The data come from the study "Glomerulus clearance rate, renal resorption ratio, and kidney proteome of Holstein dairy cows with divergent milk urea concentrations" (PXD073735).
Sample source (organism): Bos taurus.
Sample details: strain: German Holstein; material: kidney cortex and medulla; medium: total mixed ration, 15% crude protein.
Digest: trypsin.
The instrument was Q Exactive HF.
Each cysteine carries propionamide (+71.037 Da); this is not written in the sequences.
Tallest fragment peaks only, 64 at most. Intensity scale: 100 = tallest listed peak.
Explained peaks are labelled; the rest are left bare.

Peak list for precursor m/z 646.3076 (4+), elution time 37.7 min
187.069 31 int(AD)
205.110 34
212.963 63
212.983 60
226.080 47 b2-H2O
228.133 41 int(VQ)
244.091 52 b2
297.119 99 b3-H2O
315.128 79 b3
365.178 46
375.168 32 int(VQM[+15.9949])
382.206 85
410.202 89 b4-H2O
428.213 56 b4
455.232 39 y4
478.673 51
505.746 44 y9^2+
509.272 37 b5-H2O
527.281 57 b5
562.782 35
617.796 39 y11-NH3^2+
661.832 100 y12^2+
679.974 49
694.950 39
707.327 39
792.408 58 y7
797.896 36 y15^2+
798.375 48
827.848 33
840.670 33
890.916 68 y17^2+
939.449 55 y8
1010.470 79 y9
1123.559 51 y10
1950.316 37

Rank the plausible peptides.
1) ENALVQM[+15.9949]ADGSQAQLAM[+15.9949]SHLNGHK, very high

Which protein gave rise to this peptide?
Polypyrimidine tract-binding protein 1 (PTBP1, Q8WN55), residues 401 to 424.

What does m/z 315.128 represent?
Peak at m/z 315.128, assigned b3: the first 3 residues (ENA), charge 1+.

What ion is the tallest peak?
The ion observed at m/z 661.832 is y12^2+. It represents the last 12 residues (AQLAMSHLNGHK), charge 2+.

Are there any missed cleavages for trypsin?
Missed sites: 0.